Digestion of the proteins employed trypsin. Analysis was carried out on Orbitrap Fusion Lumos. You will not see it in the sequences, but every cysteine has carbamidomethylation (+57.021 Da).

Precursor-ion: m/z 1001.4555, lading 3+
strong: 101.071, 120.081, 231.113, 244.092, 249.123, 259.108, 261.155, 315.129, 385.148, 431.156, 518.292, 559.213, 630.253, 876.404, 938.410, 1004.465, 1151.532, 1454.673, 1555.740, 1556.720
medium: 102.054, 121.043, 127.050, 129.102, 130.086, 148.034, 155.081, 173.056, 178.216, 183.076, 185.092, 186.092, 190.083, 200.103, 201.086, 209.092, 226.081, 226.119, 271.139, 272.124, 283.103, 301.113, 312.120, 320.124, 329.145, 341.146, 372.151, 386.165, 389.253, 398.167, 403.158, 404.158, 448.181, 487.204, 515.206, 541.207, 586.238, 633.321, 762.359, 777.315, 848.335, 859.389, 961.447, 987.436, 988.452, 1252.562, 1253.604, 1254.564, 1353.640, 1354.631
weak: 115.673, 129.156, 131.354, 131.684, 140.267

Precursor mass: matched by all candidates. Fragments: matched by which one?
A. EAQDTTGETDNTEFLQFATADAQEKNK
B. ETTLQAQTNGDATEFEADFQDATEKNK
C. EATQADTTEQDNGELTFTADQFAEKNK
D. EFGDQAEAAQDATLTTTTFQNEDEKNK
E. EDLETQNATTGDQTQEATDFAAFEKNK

It's D: EFGDQAEAAQDATLTTTTFQNEDEKNK. b and y ions matched: 5 for A, 3 for B, 4 for C, 14 for D and 4 for E.

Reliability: almost certain, 99%
Ions assigned:
1454.67: y12
259.11: b2-H2O
431.16: b4-H2O
249.12: a2
315.13: int DQA
876.40: y7
630.25: b6-H2O
559.21: b5-H2O
120.08: imm(F)
244.09: int DQ
1004.47: y8
518.29: y4
1555.74: y13
261.16: y2
1151.53: y9
101.07: imm(Q)
389.25: y3
1354.63: y25-H2O²⁺
987.44: y8-NH3
448.18: int FGDQ
633.32: y5
386.17: int AAQD
1252.56: y10
129.10: y1-H2O
173.06: int GD
1353.64: y11
301.11: int GDQ
272.12: int AEA
201.09: int AE
200.10: int QA
271.14: int AAQ
762.36: y6
329.15: int QAE
859.39: y7-NH3
320.12: int FGD
848.34: b8
372.15: int QNE
777.32: b7
183.08: int AE-H2O
102.05: a1
130.09: y1-NH3